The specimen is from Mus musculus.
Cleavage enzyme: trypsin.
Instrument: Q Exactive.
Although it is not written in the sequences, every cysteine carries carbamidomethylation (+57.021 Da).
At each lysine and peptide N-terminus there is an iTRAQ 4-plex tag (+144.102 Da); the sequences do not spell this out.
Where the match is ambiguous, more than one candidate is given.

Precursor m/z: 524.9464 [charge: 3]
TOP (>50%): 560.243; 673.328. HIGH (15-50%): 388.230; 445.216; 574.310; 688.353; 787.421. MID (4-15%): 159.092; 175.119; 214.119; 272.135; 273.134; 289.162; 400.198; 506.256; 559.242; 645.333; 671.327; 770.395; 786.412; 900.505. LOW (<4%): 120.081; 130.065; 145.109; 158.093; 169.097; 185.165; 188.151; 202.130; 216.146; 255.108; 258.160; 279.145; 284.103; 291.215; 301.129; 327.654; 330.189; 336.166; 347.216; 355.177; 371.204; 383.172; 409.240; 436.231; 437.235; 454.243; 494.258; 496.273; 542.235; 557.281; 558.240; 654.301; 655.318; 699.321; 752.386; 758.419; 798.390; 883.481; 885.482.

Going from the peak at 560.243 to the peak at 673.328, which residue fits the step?
Taking the difference yields 113.085, in agreement with leucine or isoleucine (L/I), residue mass 113.084.

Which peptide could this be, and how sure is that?
ANDDIIVNWVNR, 99%

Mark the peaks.
cleaved tag	145.109
y(1)-17	158.093
imm(W)	159.092
y(1)	175.119
a(1)	188.151
int VN	214.119
b(1)	216.146
y(2)-17	272.135
int NW-28	273.134
y(4)-17^2+	279.145
y(2)	289.162
int NW	301.129
b(2)	330.189
y(5)-17^2+	336.166
y(3)-17	371.204
y(3)	388.230
int VNW	400.198
b(3)	445.216
b(4)-18	542.235
y(4)-17	557.281
b(4)	560.243
y(4)	574.310
a(5)	645.333
b(5)-18	655.318
y(5)-17	671.327
b(5)	673.328
y(5)	688.353
a(6)	758.419
y(6)-17	770.395
b(6)	786.412
y(6)	787.421
y(7)-17	883.481
b(7)	885.482
y(7)	900.505

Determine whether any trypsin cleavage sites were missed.
No, none.

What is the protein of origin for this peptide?
Plastin-3 (Pls3, Q99K51), residues 519 to 530.

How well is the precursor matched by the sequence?
The deviation from the calculated m/z of 524.9465 is -0.3 ppm.